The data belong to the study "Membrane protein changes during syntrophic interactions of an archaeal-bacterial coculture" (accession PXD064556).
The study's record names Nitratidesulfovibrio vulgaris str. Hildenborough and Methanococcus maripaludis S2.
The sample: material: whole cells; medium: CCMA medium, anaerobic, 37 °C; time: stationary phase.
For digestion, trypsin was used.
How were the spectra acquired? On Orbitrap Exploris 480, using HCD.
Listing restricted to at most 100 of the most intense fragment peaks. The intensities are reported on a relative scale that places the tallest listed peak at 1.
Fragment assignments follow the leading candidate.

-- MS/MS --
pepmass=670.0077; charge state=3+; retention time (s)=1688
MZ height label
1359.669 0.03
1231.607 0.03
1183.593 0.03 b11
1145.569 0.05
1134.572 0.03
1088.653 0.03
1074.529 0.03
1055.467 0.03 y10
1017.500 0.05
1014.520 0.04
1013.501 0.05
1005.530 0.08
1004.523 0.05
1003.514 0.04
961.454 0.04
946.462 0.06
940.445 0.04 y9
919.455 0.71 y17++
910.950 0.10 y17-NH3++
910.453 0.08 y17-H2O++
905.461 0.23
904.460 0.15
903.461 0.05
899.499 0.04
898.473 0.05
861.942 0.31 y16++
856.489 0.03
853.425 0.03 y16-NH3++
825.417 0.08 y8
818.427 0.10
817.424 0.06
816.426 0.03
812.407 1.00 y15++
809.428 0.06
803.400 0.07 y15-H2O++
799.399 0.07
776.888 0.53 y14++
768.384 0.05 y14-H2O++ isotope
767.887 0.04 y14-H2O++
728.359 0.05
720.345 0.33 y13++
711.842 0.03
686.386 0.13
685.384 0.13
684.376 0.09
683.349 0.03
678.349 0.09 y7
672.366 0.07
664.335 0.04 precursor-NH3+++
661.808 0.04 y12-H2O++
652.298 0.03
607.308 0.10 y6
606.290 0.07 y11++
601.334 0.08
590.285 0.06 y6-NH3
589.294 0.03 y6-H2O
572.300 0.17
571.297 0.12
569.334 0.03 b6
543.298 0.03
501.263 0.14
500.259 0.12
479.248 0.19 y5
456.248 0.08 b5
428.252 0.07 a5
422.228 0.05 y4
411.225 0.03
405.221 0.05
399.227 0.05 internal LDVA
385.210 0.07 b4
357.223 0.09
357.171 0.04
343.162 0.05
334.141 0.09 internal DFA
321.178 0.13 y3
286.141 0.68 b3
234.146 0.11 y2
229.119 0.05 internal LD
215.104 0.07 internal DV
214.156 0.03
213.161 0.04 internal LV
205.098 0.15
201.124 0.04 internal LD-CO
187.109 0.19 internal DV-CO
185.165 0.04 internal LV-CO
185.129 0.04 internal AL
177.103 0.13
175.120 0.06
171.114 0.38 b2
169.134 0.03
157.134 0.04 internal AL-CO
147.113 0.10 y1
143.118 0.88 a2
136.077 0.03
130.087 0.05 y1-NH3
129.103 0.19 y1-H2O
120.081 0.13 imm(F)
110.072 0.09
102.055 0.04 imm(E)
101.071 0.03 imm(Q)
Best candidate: GLDVALVERDDFAQGTSSK - secure, 99%
Formula: C85H138N24O32
Theoretical neutral mass: 2006.9909 Da
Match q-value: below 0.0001
Protein: Glycerol-3-phosphate dehydrogenase (DVU_3132, Q726H6)
Protein's organism: Nitratidesulfovibrio vulgaris
Precursor neutral mass: 2007.001 Da
Order not shown by the fragments: G1-L2, V7-E8